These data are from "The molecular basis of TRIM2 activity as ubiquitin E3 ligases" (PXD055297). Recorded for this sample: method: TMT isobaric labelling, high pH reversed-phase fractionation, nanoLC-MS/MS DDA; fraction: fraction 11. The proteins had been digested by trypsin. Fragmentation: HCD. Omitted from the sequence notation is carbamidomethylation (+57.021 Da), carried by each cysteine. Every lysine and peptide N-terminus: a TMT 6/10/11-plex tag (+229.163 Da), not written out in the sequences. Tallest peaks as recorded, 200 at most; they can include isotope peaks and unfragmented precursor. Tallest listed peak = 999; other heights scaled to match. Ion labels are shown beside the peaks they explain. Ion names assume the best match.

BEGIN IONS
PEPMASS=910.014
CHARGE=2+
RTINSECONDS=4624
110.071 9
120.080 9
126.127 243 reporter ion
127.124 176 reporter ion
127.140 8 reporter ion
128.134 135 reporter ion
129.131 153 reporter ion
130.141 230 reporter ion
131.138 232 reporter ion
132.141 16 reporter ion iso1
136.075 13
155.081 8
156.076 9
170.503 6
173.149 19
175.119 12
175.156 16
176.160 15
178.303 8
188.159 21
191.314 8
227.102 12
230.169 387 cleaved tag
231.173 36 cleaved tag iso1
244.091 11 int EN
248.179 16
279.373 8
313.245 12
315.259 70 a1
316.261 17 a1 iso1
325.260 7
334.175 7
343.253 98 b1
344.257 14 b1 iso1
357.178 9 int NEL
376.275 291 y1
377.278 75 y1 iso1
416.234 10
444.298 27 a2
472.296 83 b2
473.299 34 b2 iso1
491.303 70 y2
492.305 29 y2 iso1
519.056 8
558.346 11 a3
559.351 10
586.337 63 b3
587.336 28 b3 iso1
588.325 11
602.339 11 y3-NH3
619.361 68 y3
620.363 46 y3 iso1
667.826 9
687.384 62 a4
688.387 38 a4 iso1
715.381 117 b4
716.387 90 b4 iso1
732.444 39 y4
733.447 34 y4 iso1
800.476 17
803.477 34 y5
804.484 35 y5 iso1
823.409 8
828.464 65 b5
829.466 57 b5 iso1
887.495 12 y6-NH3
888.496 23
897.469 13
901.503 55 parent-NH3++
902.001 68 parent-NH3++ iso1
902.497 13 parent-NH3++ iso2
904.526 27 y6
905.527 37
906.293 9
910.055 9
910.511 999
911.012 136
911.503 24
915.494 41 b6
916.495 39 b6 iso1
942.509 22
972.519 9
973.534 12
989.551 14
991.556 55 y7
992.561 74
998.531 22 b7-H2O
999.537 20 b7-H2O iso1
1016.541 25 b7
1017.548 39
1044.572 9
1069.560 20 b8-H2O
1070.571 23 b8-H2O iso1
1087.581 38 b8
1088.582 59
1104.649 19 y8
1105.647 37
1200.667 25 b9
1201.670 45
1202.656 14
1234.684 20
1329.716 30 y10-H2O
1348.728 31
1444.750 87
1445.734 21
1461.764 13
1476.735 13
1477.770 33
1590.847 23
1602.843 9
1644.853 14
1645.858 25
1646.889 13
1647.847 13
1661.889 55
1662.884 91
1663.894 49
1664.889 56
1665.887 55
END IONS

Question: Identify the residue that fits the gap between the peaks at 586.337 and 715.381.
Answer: It works out to 129.044, which fits glutamate (E) (residue mass 129.043).

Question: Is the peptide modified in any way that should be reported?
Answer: Modifications to report: none.

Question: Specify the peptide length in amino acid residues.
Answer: 12 amino acid residues.

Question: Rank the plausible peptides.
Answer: LENELSTALQDK
Reliability: near certain

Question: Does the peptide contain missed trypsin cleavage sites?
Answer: Missed sites: 0.

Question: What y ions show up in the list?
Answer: y1, y2, y3, y4, y5, y6, y7 and y8.

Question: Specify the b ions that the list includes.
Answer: b1, b2, b3, b4, b5, b6, b7, b8 and b9.

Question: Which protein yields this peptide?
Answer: Nuclear mitotic apparatus protein 1 (Numa1, E9Q7G0, Mus musculus), residues 360 to 371.